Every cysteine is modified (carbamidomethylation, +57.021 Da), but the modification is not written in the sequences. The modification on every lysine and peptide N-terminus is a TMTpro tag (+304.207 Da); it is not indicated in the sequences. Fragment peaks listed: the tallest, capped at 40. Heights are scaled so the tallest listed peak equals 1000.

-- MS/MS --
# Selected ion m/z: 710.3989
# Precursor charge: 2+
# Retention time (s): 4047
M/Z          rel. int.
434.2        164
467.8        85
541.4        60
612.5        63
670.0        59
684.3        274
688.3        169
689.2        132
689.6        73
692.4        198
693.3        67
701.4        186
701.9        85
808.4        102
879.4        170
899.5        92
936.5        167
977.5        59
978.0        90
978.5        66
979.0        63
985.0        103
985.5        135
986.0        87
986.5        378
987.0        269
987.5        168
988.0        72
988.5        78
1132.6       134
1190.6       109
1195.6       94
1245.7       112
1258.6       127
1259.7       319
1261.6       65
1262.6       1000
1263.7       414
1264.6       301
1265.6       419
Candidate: ESTWAGPVLR (prob. 99%)
Modifications: only the fixed ones | Chemical formula: C58[13C]7H103N15[15N]2O18 | Calculated mass: 1418.7843 Da | Precursor mass error: -0.7 ppm | Protein match: Putative RecF protein (KY5_1621, A0A291Q4L9)
Labelled peaks:
541.4  y5
612.5  y6
899.5  y8
986.5  y9
434.2  b1
808.4  b4
879.4  b5
936.5  b6
1132.6  b8
1245.7  b9
701.4  p-H2O++

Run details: The sample material stems from Streptomyces formicae. Sample conditions: material: whole-cell biomass; medium: SFM agar; time: 5 days growth. Proteolysis: trypsin. Instrument: Orbitrap Eclipse, CID. Expect fragment mass errors of up to 0.5 m/z.